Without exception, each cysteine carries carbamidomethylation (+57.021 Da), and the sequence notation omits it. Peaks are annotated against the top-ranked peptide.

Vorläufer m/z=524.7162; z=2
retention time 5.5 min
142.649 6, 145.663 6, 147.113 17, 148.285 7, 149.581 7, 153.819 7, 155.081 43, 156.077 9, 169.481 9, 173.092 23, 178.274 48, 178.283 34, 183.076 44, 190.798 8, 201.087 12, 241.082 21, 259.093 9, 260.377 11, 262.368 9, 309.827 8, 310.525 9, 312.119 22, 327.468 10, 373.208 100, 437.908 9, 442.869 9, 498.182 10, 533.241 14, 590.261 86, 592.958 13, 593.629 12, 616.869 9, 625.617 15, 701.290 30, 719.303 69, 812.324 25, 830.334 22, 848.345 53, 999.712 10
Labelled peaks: 373.208 y3, 590.261 y5, 719.303 y6, 848.345 y7, 183.076 b2-H2O, 701.290 y6-H2O, 173.092 a2, 312.119 b3-H2O, 830.334 y7-H2O, 241.082 internal EE-H2O, 147.113 y1, 533.241 y4, 201.087 b2, 498.182 b5-H2O, 259.093 internal EE
Assignment: EAEEGCPEK (near certain, 99%)
Modifications: only the fixed ones
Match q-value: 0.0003
Source protein: 17S U2 SnRNP complex component HTATSF1 (HTATSF1, O43719)
Position in protein: 457-465

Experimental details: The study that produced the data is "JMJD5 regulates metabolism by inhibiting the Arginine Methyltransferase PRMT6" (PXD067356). Organisms in this study: Homo sapiens and Mus musculus. Sample details: genotype: JMJD5 wild type. The protease here was trypsin. Run on Orbitrap Fusion Lumos, fragmented with HCD.